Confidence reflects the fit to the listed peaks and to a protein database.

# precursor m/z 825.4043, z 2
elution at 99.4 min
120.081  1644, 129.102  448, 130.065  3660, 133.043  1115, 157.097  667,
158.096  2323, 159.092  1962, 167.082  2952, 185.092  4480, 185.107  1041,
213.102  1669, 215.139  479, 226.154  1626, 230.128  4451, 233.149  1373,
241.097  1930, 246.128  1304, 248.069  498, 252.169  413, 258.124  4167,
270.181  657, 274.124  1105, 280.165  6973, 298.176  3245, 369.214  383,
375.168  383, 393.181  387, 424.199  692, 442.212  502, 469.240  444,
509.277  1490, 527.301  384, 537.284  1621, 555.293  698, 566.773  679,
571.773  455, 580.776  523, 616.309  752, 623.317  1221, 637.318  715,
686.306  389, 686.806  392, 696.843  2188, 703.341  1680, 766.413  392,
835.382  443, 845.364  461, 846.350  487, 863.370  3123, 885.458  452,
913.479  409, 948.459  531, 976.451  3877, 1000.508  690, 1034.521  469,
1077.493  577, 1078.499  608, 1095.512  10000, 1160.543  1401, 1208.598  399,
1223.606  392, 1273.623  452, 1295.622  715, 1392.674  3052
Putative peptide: WAPSIPKENFSC[Carbamidomethyl]LT
Probability: 90%
Precursor mass error: +1.3 ppm
Intensity explained: 53%
Backbone bonds with an ion: 6 of 13
Protein's organism: Nematostella vectensis
Termini: one end was not made by the enzyme
Annotated peaks:
m/z 120.081: imm(F)
m/z 133.043: imm(C(cam))
m/z 159.092: imm(W)
m/z 215.139: y2-H2O
m/z 230.128: a2
m/z 233.149: y2
m/z 258.124: b2
m/z 280.165: internal PSI-H2O
m/z 298.176: internal PSI
m/z 369.214: internal APSI
m/z 375.168: y3-H2O
m/z 393.181: y3
m/z 424.199: b4-H2O
m/z 442.212: b4
m/z 469.240: internal PKEN
m/z 527.301: a5
m/z 537.284: b5-H2O
m/z 555.293: b5
m/z 616.309: internal PKENF
m/z 696.843: y12^2+
m/z 703.341: internal PKENFS
m/z 1077.493: y9-H2O
m/z 1078.499: y9-NH3
m/z 1095.512: y9
m/z 1208.598: y10
m/z 1295.622: y11
m/z 1392.674: y12

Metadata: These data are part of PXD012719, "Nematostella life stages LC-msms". The specimen is from Nematostella vectensis. Enzymatic digestion was performed using trypsin. Instrument = Q Exactive; fragmentation = HCD.